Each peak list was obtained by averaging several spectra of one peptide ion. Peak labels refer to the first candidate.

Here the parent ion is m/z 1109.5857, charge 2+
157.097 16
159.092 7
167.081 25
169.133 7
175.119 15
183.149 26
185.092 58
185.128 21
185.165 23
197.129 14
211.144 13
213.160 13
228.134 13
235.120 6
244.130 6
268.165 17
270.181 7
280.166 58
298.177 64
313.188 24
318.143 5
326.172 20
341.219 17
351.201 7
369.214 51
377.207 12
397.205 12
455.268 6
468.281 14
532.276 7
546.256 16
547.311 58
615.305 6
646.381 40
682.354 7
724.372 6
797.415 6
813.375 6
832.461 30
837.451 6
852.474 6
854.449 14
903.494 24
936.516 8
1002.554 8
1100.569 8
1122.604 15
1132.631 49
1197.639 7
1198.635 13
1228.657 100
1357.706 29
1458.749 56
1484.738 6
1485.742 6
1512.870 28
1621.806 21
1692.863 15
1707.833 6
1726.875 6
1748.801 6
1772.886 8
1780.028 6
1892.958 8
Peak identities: y3 +TEK (377.207) | y5 +GL (547.311) | y6 +V (646.381) | y7 +W (832.461) | y8 +A (903.494) | y9 +V (1002.554) | y11 +PE (1228.657) | y12 +E (1357.706) | y13 +T (1458.749) | y14 +Y (1621.806) | y15 +A (1692.863) | y17 +SI (1892.958) | b2 +VI (213.160) | a2 (185.165) | parent-H2O++ (1100.569) | internal VGL (270.181) | internal PEV (326.172) | internal PEVA (397.205) | internal PEVAWV (682.354) | imm. W (159.092)
Rank 1: VIP[Oxidation]SIAYTEPEVAWVGLTEK - 99%
Share of listed intensity explained: 41% | Cleavages seen: 13 of 19 | Protein match: Dihydrolipoyl dehydrogenase (lpdA, P0A9P0) | Residues: 346-365 | Residues the ladder does not order: V1-I2, S4-I5, P10-E11, G16-L17, T18-K20

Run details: Sample origin: Escherichia coli. The data were collected using HCD fragmentation.